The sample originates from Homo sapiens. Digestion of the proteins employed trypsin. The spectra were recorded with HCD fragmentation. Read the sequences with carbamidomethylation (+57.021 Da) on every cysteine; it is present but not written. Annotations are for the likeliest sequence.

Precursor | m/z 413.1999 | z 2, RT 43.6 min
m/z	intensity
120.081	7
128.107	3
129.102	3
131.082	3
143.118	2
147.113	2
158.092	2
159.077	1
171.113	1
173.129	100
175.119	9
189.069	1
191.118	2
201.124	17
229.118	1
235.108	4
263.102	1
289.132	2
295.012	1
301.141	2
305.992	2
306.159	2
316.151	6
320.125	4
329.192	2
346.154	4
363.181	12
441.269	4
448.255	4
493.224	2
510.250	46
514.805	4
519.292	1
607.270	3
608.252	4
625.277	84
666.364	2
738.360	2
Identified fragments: 175.119 -> y1; 306.159 -> y2; 363.181 -> y3; 510.250 -> y4; 625.277 -> y5; 738.360 -> y6; 201.124 -> b2; 316.151 -> b3; 158.092 -> y1-NH3; 289.132 -> y2-NH3; 346.154 -> y3-NH3; 493.224 -> y4-NH3; 607.270 -> y5-H2O; 608.252 -> y5-NH3; 173.129 -> a2; 189.069 -> internal GM; 229.118 -> internal LD; 235.108 -> internal DF-CO; 263.102 -> internal DF; 320.125 -> internal DFG; 120.081 -> imm(F)
Match: SLDFGMR (firm)
Mods: none
Molecular formula: C35H56N10O11S
Backbone bonds with an ion: 6 of 6
Protein match: SHC-transforming protein 4 (SHC4, Q6S5L8)
Location: 208-214